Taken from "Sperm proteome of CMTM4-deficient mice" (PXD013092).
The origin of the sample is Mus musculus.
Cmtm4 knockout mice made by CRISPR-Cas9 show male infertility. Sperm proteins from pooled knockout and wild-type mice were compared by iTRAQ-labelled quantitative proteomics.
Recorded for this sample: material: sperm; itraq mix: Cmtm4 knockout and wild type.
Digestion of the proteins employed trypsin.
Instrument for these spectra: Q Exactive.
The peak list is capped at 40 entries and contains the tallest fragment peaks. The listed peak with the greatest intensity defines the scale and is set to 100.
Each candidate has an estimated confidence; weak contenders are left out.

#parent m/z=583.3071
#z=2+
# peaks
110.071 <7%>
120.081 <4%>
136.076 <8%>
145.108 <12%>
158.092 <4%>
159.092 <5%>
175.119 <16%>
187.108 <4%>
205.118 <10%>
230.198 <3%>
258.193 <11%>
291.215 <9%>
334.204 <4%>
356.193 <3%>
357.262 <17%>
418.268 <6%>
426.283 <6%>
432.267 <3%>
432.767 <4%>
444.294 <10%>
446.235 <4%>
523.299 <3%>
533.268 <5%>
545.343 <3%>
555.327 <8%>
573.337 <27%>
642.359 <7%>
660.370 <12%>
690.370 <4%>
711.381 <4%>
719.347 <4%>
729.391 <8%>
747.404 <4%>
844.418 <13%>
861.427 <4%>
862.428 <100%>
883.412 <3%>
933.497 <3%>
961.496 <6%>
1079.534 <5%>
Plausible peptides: {"[+144.1021]-LVSESSDVVS": "99%"}
Calculated monoisotopic mass: 1164.5996 Da
Error: +0.1 ppm
Matched intensity: 71%
Backbone bonds with an ion: 8 of 9
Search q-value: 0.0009
Source protein: Keratin, type II cytoskeletal 8 (Krt8, P11679)
Position in protein: 480-489
Protein's organism: Mus musculus
Order not shown by the fragments: V9-S10
Ion assignments: y2 (205.118), b1 (258.193), b2 (357.262), b3 (444.294), b4 (573.337), b5 (660.370), b6 (747.404), b7 (862.428), b8 (961.496), y2-H2O (187.108), b3-H2O (426.283), b4-H2O (555.327), b5-H2O (642.359), b6-H2O (729.391), b7-H2O (844.418), a1 (230.198), a4 (545.343), a8 (933.497), intact tag (145.108)